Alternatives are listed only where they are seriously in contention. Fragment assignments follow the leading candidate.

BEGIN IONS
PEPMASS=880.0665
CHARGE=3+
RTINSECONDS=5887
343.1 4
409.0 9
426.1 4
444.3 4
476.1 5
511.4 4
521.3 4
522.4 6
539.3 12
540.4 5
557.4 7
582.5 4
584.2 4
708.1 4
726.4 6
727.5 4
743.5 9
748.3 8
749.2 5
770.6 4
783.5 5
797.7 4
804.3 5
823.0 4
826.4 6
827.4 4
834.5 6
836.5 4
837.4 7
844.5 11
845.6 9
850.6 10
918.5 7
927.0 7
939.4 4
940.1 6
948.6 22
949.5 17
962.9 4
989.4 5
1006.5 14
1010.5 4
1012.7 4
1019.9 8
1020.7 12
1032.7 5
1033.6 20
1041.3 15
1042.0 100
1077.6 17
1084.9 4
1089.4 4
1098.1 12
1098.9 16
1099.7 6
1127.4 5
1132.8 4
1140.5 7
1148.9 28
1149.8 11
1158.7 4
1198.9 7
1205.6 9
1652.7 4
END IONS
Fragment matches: [(748.3, "y6"), (1006.5, "y8"), (1077.6, "y9"), (948.6, "y17++"), (1041.3, "y18++"), (1098.1, "y19++"), (1148.9, "y20++"), (343.1, "b3"), (444.3, "b4"), (557.4, "b5"), (743.5, "b6"), (844.5, "b7"), (1010.5, "b18-H2O++"), (539.3, "y9++ or b5-H2O"), (749.2, "y6 13C")]
Best candidate: DNLTLWTSDISEDAAEEM(ox)K(carb)DAPK
Assignment confidence: unlikely
Observed mass: 2637.178 Da

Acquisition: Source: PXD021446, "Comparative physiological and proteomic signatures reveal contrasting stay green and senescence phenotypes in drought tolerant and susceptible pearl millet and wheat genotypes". The study covers Triticum aestivum and [Pennisetum] glaucum subsp. monodii. Comparative physiological and proteomic study of drought stress responses in drought-tolerant and susceptible genotypes of pearl millet (843-22B, ICTP8203) and wheat (White Fife, TRI 5630). Roots, leaves and seeds were collected from well-watered control and drought-stressed plants with four biological replicates per condition to define stay-green and senescence proteome signatures. Recorded for this sample: extract: total protein, SDS-PAGE pre-fractionated, in-gel tryptic digest. Protease for the digest: trypsin. Fragmentation by CID; spectra measured on LTQ Orbitrap Elite. Fragment tolerance: 0.5 m/z.